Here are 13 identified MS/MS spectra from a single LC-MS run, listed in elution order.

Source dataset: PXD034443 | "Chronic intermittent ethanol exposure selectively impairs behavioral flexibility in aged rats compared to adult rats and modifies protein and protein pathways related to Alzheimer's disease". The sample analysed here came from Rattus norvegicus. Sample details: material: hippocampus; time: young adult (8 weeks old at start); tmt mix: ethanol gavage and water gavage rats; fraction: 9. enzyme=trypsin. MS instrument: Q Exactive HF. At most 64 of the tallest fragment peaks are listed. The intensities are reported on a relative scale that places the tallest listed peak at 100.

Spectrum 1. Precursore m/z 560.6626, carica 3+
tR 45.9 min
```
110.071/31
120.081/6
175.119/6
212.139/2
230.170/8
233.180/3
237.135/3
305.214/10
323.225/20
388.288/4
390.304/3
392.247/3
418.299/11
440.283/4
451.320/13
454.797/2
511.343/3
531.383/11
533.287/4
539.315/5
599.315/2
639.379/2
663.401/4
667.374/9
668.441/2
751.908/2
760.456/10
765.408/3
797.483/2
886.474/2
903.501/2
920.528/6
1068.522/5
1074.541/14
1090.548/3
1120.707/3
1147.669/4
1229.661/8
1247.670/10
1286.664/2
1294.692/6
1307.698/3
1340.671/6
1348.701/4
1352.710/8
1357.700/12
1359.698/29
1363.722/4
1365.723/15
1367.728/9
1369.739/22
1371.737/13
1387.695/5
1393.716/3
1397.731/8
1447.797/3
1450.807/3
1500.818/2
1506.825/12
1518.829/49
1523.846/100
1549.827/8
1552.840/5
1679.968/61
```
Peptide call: [+304.2071]-SFQPRPPDK[+304.2071]
Confidence in the match: probable
Taxon: Rattus norvegicus | Residues whose order the peaks leave open: P4-R5, P7-D8
Peak labels: 120.08 (immonium F), 305.21 (whole tag), 392.25 (b1), 451.32 (y1), 539.32 (b2), 639.38 (a3), 663.40 (y3), 667.37 (b3), 760.46 (y4), 903.50 (b5-NH3), 920.53 (b5), 1229.66 (b8), 1679.97 (p)

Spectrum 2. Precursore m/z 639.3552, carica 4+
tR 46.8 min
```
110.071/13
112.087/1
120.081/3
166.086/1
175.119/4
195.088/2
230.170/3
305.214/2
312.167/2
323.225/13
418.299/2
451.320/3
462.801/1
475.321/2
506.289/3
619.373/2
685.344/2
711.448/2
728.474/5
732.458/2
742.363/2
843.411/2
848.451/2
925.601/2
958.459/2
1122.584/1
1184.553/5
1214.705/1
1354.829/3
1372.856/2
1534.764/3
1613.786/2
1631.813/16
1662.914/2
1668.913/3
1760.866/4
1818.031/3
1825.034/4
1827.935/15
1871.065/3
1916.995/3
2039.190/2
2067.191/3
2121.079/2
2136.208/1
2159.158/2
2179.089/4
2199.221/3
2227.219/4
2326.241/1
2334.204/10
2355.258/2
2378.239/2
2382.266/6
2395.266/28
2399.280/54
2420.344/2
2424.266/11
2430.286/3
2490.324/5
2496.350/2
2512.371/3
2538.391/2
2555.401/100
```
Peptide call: [+304.2071]-LGPRPVPPPRPENTGPVC[+57.0215]PGR
Confidence in the match: probable
Taxon: Rattus norvegicus | Residues whose order the peaks leave open: P3-R4, P5-V6, P7-N13, P16-G20
Peak labels: 112.09 (immonium R-NH3), 175.12 (y1), 305.21 (whole tag), 312.17 (y3-NH3), 418.30 (b1), 462.80 (b6(2+)), 475.32 (b2), 685.34 (y6), 711.45 (b4-NH3), 728.47 (b4), 742.36 (y7), 843.41 (y8), 1354.83 (b10-NH3), 1613.79 (y15-NH3)

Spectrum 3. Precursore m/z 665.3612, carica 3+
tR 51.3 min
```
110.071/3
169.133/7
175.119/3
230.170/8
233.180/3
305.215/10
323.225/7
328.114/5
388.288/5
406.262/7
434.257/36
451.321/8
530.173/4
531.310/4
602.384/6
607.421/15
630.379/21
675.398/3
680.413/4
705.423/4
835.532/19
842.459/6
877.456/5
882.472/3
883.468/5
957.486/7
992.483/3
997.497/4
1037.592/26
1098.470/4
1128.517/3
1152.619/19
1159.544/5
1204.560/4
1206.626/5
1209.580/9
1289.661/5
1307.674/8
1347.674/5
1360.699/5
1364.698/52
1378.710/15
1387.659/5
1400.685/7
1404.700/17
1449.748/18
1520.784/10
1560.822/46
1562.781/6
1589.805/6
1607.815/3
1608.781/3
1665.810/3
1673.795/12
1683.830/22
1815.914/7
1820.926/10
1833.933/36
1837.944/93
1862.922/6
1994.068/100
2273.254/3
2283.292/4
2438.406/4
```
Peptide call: [+304.2071]-EPVPDDSDLDRK[+304.2071]
Confidence in the match: secure
Residues whose order the peaks leave open: P4-D5, S7-D8, L9-D10
Peak labels: 305.22 (whole tag), 328.11 (internal-PDD), 406.26 (a1), 434.26 (b1), 451.32 (y1), 530.17 (internal-PDDSD), 531.31 (b2), 602.38 (a3), 607.42 (y2), 630.38 (b3), 705.42 (y3-NH3), 835.53 (y4), 842.46 (b5), 957.49 (b6), 1037.59 (y6), 1152.62 (y7), 1159.54 (b8), 1347.67 (y9-NH3), 1364.70 (y9), 1387.66 (b10), 1560.82 (y11), 1994.07 (p)

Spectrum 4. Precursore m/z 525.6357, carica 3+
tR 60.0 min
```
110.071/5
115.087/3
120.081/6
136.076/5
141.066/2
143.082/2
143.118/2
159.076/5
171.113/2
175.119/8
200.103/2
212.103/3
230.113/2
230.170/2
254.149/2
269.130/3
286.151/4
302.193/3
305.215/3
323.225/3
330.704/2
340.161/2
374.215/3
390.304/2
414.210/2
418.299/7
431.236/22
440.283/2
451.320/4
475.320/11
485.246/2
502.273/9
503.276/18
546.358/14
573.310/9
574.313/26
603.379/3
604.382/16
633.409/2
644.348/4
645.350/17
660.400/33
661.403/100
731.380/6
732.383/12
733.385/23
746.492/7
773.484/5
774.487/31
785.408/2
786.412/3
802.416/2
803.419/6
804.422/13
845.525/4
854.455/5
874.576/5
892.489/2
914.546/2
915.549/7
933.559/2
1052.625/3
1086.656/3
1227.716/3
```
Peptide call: [+304.2071]-LGAGGLASAAAGAQR
Confidence in the match: secure
Taxon: Rattus norvegicus | Residues whose order the peaks leave open: A13-Q14
Peak labels: 175.12 (y1), 200.10 (internal-AAG), 212.10 (internal-ASA-H2O), 230.11 (internal-ASA), 286.15 (y2-NH3), 305.22 (whole tag), 374.22 (y3), 390.30 (a1), 414.21 (y4-NH3), 418.30 (b1), 431.24 (y4), 475.32 (b2), 485.25 (y5-NH3), 502.27 (y5), 546.36 (b3), 573.31 (y6), 603.38 (b4), 644.35 (y7), 660.40 (b5), 731.38 (y8), 773.48 (b6), 802.42 (y9)

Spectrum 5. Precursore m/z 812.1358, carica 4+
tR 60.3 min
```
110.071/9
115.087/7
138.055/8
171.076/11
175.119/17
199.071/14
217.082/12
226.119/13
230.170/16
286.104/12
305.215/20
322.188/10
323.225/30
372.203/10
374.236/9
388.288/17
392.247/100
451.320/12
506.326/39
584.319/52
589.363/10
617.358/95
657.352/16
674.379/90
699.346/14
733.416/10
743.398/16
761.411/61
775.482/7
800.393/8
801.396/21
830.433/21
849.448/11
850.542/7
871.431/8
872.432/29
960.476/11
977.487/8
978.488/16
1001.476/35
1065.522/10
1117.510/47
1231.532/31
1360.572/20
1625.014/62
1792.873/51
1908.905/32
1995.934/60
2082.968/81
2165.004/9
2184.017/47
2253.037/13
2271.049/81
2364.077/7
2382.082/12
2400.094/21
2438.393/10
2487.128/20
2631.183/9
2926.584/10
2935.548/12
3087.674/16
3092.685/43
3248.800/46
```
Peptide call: [+304.2071]-SPQGSSESTSSDK[+304.2071]EDDEATDYVFR
Confidence in the match: probable
Residues whose order the peaks leave open: P2-Q3, S6-E7, S8-E17, Y21-V22
Peak labels: 175.12 (y1), 305.22 (whole tag), 322.19 (y2), 392.25 (b1), 584.32 (y4), 589.36 (a3), 617.36 (b3), 657.35 (b4-NH3), 674.38 (b4), 699.35 (y5), 733.42 (a5), 743.40 (b5-H2O), 761.41 (b5), 800.39 (y6), 830.43 (b6-H2O), 871.43 (y7), 977.49 (b7)

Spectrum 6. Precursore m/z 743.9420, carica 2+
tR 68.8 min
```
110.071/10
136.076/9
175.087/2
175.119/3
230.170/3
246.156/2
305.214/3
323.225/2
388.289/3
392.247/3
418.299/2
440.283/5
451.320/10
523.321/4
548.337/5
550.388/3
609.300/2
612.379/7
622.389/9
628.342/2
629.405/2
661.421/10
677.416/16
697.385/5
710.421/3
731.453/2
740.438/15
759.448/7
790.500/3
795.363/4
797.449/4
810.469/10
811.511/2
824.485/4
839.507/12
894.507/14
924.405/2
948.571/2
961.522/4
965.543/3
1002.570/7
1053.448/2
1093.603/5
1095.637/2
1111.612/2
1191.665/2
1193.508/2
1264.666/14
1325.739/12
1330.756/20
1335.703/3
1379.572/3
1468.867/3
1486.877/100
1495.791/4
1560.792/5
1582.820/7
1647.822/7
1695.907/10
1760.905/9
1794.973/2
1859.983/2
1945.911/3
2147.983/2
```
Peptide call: [+304.2071]-SFGTLPEK[+304.2071]
Confidence in the match: probable
Residues whose order the peaks leave open: G3-T4, P6-E7
Peak labels: 305.21 (whole tag), 392.25 (b1), 451.32 (y1), 677.42 (y3), 697.39 (b4), 790.50 (y4), 810.47 (b5), 948.57 (y6), 1095.64 (y7), 1486.88 (p)

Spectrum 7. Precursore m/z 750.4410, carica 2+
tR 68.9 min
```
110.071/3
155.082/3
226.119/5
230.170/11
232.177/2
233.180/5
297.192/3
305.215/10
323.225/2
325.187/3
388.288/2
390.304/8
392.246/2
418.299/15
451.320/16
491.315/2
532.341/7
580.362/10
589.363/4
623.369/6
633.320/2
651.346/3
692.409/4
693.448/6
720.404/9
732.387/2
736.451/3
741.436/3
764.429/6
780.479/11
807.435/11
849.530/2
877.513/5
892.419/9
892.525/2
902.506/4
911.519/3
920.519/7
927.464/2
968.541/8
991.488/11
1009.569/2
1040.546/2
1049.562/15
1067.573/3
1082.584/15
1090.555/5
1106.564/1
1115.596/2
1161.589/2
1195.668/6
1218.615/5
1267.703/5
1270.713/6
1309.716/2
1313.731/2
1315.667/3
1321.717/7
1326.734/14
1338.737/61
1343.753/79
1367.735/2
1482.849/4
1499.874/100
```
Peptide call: [+304.2071]-INGMSIEK[+304.2071]
Confidence in the match: secure
Residues whose order the peaks leave open: none
Peak labels: 305.22 (whole tag), 390.30 (a1), 418.30 (b1), 451.32 (y1), 532.34 (b2), 580.36 (y2), 589.36 (b3), 692.41 (a4), 693.45 (y3), 720.40 (b4), 741.44 (p-H2O(2+)), 780.48 (y4), 807.44 (b5), 892.53 (a6), 902.51 (b6-H2O), 911.52 (y5), 920.52 (b6), 968.54 (y6), 1049.56 (b7), 1082.58 (y7), 1499.87 (p)

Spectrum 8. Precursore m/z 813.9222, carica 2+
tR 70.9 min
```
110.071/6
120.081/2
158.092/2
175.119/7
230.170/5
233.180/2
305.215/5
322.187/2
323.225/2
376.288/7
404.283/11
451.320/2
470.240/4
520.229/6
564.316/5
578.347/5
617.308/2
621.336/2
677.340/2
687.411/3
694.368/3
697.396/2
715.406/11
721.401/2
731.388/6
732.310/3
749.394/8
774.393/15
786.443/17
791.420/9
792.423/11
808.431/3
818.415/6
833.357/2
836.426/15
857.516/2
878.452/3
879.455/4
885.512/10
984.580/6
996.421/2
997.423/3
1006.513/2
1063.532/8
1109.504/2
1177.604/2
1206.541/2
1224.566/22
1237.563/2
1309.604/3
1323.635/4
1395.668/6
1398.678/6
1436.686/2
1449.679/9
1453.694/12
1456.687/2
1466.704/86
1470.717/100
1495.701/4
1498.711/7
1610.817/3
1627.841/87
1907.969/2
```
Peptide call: [+304.2071]-VC[+57.0215]GQSPPFQFR
Confidence in the match: secure
Taxon: Rattus norvegicus | Residues whose order the peaks leave open: P7-F8
Peak labels: 120.08 (immonium F), 158.09 (y1-NH3), 175.12 (y1), 305.22 (whole tag), 322.19 (y2), 376.29 (a1), 404.28 (b1), 564.32 (b2), 621.34 (b3), 677.34 (y5-NH3), 694.37 (y5), 721.40 (a4), 731.39 (b4-H2O), 749.39 (b4), 774.39 (y6-NH3), 791.42 (y6), 808.43 (a5), 818.42 (b5-H2O), 836.43 (b5), 878.45 (y7), 1006.51 (y8), 1063.53 (y9), 1177.60 (b8), 1206.54 (y10-NH3)

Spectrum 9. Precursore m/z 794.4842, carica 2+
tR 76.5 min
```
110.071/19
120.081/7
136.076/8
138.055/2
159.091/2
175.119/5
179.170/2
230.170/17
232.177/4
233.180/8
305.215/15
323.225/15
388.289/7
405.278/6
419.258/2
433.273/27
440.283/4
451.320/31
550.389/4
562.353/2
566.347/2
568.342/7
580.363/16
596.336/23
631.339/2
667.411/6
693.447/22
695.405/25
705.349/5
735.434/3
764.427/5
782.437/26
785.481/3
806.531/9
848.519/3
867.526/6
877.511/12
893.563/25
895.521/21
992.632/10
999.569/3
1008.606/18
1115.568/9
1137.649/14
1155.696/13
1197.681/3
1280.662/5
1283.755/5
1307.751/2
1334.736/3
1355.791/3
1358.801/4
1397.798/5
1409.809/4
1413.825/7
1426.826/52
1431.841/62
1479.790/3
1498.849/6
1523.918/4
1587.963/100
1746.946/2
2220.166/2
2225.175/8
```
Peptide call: [+304.2071]-QYVSIIEK[+304.2071]
Confidence in the match: secure
Taxon: Rattus norvegicus | Residues whose order the peaks leave open: none
Peak labels: 136.08 (immonium Y), 305.22 (whole tag), 405.28 (a1), 433.27 (b1), 451.32 (y1), 562.35 (y2-H2O), 568.34 (a2), 580.36 (y2), 596.34 (b2), 667.41 (a3), 693.45 (y3), 695.41 (b3), 764.43 (b4-H2O), 782.44 (b4), 785.48 (p-H2O(2+)), 806.53 (y4), 867.53 (a5), 877.51 (b5-H2O), 893.56 (y5), 895.52 (b5), 992.63 (y6), 1008.61 (b6), 1137.65 (b7), 1155.70 (y7), 1587.96 (p)

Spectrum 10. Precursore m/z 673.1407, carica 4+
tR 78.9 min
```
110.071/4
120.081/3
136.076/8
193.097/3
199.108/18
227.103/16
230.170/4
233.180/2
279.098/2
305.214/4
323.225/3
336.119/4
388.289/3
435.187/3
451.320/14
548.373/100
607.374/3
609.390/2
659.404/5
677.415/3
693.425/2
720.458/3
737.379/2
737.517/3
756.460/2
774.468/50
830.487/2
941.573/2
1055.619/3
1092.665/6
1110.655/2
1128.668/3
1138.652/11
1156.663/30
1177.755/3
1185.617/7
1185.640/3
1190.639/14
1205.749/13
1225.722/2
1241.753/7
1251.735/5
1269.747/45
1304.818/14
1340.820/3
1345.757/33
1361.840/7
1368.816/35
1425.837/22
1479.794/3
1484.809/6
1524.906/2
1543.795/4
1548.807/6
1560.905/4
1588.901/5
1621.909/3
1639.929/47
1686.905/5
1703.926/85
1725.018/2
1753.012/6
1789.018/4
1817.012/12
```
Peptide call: [+304.2071]-K[+304.2071]GM[+15.9949]NTLVGYDLVPEPK[+304.2071]
Confidence in the match: secure
Taxon: Rattus norvegicus | Residues whose order the peaks leave open: G2-M3
Peak labels: 136.08 (immonium Y), 199.11 (internal-PE-CO), 227.10 (internal-PE), 279.10 (internal-YD), 305.21 (whole tag), 336.12 (internal-GYD), 435.19 (internal-VGYD), 451.32 (y1), 548.37 (y2), 659.40 (y3-H2O), 677.42 (y3), 737.52 (b1), 756.46 (y4-H2O), 774.47 (y4), 941.57 (b3), 1055.62 (b4), 1092.67 (b5-CH4SO), 1128.67 (a5), 1138.65 (b5-H2O), 1156.66 (b5), 1205.75 (b6-CH4SO), 1241.75 (a6), 1251.74 (b6-H2O), 1269.75 (b6), 1304.82 (b7-CH4SO), 1340.82 (a7), 1361.84 (b8-CH4SO), 1368.82 (b7), 1425.84 (b8), 1524.91 (b9-CH4SO), 1560.91 (a9), 1588.90 (b9), 1639.93 (b10-CH4SO), 1686.91 (b10-NH3), 1703.93 (b10), 1753.01 (b11-CH4SO), 1789.02 (a11), 1817.01 (b11)

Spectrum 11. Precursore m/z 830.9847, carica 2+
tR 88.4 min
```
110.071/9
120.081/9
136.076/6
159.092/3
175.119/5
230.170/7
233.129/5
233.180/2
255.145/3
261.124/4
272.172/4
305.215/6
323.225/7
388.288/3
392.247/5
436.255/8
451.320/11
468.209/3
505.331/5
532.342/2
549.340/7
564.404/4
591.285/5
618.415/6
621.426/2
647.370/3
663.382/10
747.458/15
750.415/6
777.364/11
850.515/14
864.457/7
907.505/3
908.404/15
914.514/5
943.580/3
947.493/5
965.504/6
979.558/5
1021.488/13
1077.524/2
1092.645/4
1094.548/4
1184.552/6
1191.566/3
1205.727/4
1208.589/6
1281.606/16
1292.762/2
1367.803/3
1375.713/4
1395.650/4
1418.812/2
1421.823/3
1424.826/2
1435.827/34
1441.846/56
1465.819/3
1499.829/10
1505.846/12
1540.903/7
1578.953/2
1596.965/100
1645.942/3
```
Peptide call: [+304.2071]-SLIEPVSM[+15.9949]IVPR
Confidence in the match: probable
Residues whose order the peaks leave open: P5-V6, S7-V10
Peak labels: 175.12 (y1), 255.15 (y2-NH3), 272.17 (y2), 305.22 (whole tag), 392.25 (b1), 505.33 (b2), 618.42 (b3), 747.46 (b4), 850.52 (y8-CH4SO), 914.51 (y8), 943.58 (b6), 979.56 (y9-CH4SO), 1092.65 (y10-CH4SO), 1205.73 (y11-CH4SO)

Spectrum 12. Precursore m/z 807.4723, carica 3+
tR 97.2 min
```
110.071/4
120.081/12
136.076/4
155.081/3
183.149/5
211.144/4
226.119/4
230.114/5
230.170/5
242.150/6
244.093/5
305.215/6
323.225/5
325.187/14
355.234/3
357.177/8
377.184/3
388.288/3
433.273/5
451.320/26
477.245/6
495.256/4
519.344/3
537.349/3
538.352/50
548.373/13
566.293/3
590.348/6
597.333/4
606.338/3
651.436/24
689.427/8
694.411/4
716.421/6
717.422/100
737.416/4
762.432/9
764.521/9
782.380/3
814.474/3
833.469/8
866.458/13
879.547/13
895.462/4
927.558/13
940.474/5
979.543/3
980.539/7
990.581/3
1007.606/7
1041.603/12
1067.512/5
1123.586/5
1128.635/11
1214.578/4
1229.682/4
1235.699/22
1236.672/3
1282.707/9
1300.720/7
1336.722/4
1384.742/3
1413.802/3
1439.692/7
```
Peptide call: [+304.2071]-QGQVPLNSTALQDLISK[+304.2071]
Confidence in the match: secure
Residues whose order the peaks leave open: G2-V4
Peak labels: 183.15 (internal-PL-CO), 211.14 (internal-PL), 242.15 (internal-LQ), 244.09 (internal-QD), 305.22 (whole tag), 325.19 (internal-QVP), 357.18 (internal-LQD), 433.27 (b1), 451.32 (y1), 538.35 (y2), 651.44 (y3), 689.43 (a4), 717.42 (b4), 764.52 (y4), 814.47 (b5), 879.55 (y5), 927.56 (b6), 990.58 (y6-NH3), 1007.61 (y6), 1041.60 (b7), 1128.64 (b8), 1229.68 (b9), 1282.71 (b10-H2O), 1300.72 (b10), 1413.80 (b11)

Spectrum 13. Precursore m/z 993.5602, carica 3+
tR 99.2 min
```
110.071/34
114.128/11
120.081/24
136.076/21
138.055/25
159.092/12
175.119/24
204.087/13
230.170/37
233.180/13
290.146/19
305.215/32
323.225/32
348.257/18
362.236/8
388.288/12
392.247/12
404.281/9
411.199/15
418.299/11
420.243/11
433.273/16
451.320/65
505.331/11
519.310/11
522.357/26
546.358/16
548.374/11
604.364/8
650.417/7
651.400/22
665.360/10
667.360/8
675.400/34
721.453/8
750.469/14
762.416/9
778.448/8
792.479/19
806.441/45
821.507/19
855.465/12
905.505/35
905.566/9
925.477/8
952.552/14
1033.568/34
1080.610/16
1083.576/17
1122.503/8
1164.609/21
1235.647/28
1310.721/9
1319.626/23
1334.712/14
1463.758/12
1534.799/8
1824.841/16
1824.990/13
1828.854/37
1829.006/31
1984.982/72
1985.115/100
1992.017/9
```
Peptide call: [+304.2071]-LSSSLISGTLPDAVNQQLEAAQK[+304.2071]
Confidence in the match: probable
Residues whose order the peaks leave open: S3-L5, S7-T9, L10-E19, A21-Q22
Peak labels: 305.22 (whole tag), 418.30 (b1), 451.32 (y1), 505.33 (b2), 650.42 (y3), 721.45 (y4), 792.48 (b5), 905.57 (b6), 1829.01 (y14)